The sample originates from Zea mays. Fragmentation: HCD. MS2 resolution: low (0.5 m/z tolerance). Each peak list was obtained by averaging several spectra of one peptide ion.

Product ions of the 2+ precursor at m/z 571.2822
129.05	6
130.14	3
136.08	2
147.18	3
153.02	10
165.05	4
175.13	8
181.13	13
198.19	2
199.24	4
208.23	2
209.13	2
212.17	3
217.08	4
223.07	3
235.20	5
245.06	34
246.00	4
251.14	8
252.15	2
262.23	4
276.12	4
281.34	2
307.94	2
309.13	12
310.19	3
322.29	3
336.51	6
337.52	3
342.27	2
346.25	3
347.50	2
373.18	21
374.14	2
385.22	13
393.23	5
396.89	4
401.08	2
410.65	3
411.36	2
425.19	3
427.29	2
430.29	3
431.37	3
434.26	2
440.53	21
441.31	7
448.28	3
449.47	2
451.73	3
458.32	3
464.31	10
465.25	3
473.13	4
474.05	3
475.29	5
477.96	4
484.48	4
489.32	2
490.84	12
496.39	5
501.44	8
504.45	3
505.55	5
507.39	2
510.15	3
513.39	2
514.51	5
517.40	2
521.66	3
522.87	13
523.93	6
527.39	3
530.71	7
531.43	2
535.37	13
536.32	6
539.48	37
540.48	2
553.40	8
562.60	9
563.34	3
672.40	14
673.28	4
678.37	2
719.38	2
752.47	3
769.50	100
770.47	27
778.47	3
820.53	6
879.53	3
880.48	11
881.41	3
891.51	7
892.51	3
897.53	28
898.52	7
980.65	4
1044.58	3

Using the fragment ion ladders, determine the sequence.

Precursor neutral mass is 1140.550 Da (m/z 571.2822, charge state 2+).

In the y series, reading runs from the C-terminus and begins at water plus a proton (19.018):
y1 175.13: +156.11 = R
y2 322.29: +147.16 = F
y3 393.23: +70.94 = A
y4 464.31: +71.08 = A
y5 535.37: +71.06 = A
y6 672.40: +137.03 = H
y7 769.50: +97.10 = P
y8 897.53: +128.03 = K/Q
y9 1044.58: +147.05 = perhaps F, or M(+15.99)
The whole peptide (MH+) lies 96.98 above the last y ion, matching P

b ladder from the N-terminus, baseline proton = 1.007:
b2 245.06: +244.05 = a gap, perhaps D + E, or F + P, or L/I + M, or M(+15.99) + P
b3 373.18: +128.12 = K/Q
b? 678.37: +305.19 = an open gap

Sequence with mass gaps: P<147.05>(K/Q)PHAAAFR.

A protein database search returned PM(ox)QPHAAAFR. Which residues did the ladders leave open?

The gap of 147.05 is M(ox), calculated 147.035.
Peptide mass: 1140.550 Da (calculated).

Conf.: very high
Peaks accounted for: 175.13 is y1, 217.08 is a2, 245.06 is b2, 322.29 is y2, 373.18 is b3, 374.14 is b3 iso1, 385.22 is y7++, 393.23 is y3, 464.31 is y4, 465.25 is y4 iso1, 522.87 is y9++, 535.37 is y5, 536.32 is y5 iso1, 562.60 is p-H2O++, 672.40 is y6, 673.28 is y6 iso1, 678.37 is b6, 752.47 is y7-NH3, 769.50 is y7, 770.47 is y7 iso1, 880.48 is y8-NH3, 881.41 is y8-NH3 iso1, 897.53 is y8, 898.52 is y8 iso1, 1044.58 is y9